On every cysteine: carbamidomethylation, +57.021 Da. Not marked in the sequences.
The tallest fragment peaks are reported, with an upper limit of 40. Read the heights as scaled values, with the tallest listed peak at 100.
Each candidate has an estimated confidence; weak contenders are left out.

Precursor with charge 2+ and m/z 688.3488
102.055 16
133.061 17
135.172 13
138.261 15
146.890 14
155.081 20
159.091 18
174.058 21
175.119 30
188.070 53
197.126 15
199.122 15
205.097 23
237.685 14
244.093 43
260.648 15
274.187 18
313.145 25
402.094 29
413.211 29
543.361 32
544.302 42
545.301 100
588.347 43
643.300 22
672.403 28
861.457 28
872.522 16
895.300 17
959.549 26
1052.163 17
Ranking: {"[+42.0106]-MDQSSLEAVVVR": "99%"}
Formula: C57H98N16O21S; Theoretical neutral mass: 1374.6813 Da; Share of listed intensity explained: 23%; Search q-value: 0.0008; Protein: Adenylyl cyclase-associated protein (LOC112281372, A9T3S4); Location: 1-12; Organism: Physcomitrium patens; Observed mass: 1374.683 Da; Stretches of unproven order: D2-Q3, S5-L6, A8-V10
Ion assignments: 543.361 y5+ | 175.119 y1+ | 672.403 y6+ | 959.549 y9+ | 174.058 b1+ | 274.187 y2+ | 872.522 y8+ | 102.055 immonium E

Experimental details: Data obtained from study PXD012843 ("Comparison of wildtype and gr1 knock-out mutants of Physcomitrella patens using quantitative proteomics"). Taxon: Physcomitrium patens. The protease here was trypsin. Precursors were fragmented using HCD; instrument: Q Exactive.